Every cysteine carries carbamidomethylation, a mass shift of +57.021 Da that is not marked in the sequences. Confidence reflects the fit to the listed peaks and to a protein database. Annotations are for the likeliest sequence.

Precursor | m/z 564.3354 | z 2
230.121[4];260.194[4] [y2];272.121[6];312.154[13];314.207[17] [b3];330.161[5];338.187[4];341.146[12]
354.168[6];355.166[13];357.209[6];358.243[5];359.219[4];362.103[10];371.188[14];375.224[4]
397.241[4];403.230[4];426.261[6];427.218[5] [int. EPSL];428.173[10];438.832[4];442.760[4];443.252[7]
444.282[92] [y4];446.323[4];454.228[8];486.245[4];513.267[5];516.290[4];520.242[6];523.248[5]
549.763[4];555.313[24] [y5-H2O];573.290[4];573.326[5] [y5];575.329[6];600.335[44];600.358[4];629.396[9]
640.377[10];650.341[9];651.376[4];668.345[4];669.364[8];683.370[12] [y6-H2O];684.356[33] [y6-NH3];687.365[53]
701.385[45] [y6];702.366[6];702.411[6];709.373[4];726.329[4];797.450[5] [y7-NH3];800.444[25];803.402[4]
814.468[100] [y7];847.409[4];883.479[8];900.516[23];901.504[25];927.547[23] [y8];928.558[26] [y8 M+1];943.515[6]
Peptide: SLILQEPSLK
Est. probability: 0.99
Next best: -
Modified residues: none | Error: -3.1 ppm | Cleavages seen: 6 of 9 | From protein: Small ribosomal subunit protein uS9m (mrps9, O14006) | Residues: 227-236 | Protein's organism: Schizosaccharomyces pombe | Stretches of unproven order: S1-L2, P7-S8, L9-K10

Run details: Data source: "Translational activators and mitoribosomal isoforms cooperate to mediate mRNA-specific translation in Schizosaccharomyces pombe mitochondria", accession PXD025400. This sample is of Schizosaccharomyces pombe 927 origin. Sample details: material: mitochondria; extract: anti-cMyc immunoprecipitate. The protein sample was treated with trypsin for digestion. Analysis was carried out on timsTOF Pro.